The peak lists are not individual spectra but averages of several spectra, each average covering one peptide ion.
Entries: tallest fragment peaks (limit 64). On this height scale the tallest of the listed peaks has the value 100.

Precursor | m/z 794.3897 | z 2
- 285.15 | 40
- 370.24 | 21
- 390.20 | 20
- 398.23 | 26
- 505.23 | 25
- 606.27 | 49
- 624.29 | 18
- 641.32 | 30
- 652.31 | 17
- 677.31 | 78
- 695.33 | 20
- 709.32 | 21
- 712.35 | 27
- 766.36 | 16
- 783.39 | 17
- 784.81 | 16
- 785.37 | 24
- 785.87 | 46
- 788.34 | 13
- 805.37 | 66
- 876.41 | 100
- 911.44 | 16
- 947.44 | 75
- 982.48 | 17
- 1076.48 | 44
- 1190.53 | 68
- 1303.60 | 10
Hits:
1. GININEAAQATDGTGR - 99%
Elemental formula: C63H106N22O26; Cleavages seen: 11 of 15
Annotated peaks: 876.41 y9, 677.31 y7, 947.44 y10, 1190.53 y12, 805.37 y8, 606.27 y6, 785.87 precursor-NH3++, 1076.48 y11, 285.15 b3, 641.32 b6, 712.35 b7, 398.23 b4, 505.23 y5, 785.37 precursor-H2O++, 709.32 y14++, 370.24 a4, 695.33 b7-NH3, 390.20 y4, 624.29 b6-NH3, 652.31 y13++, 783.39 b8, 982.48 b10, 766.36 b8-NH3, 911.44 b9, 788.34 y8-NH3, 1303.60 y13

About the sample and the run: organism=Zea mays. Acquired with CID fragmentation.